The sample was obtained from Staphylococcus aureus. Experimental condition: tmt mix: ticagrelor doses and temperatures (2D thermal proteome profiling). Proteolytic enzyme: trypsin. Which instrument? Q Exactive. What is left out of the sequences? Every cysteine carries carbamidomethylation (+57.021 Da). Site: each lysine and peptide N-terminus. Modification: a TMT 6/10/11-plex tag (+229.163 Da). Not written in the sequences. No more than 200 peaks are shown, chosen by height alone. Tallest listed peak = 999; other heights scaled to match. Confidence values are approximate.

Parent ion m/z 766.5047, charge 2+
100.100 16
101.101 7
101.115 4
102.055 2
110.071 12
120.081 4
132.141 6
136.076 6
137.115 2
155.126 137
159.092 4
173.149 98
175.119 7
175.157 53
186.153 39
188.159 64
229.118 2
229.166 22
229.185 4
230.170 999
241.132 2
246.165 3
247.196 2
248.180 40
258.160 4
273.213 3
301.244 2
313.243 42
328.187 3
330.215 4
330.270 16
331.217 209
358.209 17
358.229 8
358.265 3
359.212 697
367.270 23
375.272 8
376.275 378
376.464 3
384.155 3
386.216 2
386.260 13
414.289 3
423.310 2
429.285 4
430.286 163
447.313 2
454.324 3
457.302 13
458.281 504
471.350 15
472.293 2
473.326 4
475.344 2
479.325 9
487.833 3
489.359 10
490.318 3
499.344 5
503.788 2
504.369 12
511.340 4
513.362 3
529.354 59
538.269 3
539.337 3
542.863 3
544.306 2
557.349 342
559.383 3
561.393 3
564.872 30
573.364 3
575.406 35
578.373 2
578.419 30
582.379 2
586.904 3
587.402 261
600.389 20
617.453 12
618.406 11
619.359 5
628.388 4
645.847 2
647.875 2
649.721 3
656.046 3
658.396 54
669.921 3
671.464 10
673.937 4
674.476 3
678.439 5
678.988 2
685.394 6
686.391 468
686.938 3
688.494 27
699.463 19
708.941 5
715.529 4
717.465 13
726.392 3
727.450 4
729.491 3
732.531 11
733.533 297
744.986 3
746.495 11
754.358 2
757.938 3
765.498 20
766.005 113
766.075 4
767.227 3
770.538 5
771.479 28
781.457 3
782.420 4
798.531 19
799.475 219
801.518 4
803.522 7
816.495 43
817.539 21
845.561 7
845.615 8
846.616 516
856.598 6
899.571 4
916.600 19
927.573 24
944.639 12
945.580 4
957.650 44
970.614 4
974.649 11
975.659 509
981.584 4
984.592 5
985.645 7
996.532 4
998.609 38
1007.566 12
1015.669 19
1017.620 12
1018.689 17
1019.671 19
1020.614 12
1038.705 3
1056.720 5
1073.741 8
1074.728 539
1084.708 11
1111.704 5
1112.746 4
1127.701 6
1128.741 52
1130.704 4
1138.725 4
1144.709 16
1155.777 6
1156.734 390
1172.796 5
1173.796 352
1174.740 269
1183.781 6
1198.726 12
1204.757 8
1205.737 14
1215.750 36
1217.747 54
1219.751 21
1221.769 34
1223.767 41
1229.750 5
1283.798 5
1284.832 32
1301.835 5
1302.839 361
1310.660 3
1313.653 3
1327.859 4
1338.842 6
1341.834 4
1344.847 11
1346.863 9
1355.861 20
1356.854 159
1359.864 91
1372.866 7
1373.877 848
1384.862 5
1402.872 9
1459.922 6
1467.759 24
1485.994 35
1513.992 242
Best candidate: EVVELKK, secure, 99%
Chemical formula: C62[13C]12H129N12[15N]3O18
Share of listed intensity explained: 64%
Protein's organism: Staphylococcus aureus
What each peak is:
| m/z | ion |
|---|---|
| 102.055 | imm E |
| 229.118 | int. VE |
| 230.170 | whole tag |
| 328.187 | int. VVE |
| 331.217 | a1 |
| 358.265 | y1-18 |
| 359.212 | b1 |
| 376.275 | y1 |
| 430.286 | a2 |
| 458.281 | b2 |
| 471.350 | int. LK |
| 479.325 | y4-18^2+ |
| 529.354 | a3 |
| 539.337 | b3-18 |
| 557.349 | b3 |
| 582.379 | int. ELK-18 |
| 587.402 | y6^2+ |
| 600.389 | int. ELK |
| 658.396 | a4 |
| 686.391 | b4 |
| 699.463 | int. VELK |
| 733.533 | y2 |
| 771.479 | a5 |
| 799.475 | b5 |
| 846.616 | y3 |
| 957.650 | y4-18 |
| 975.659 | y4 |
| 1056.720 | y5-18 |
| 1074.728 | y5 |
| 1128.741 | a6 |
| 1138.725 | b6-18 |
| 1155.777 | y6-18 |
| 1156.734 | b6 |
| 1173.796 | y6 |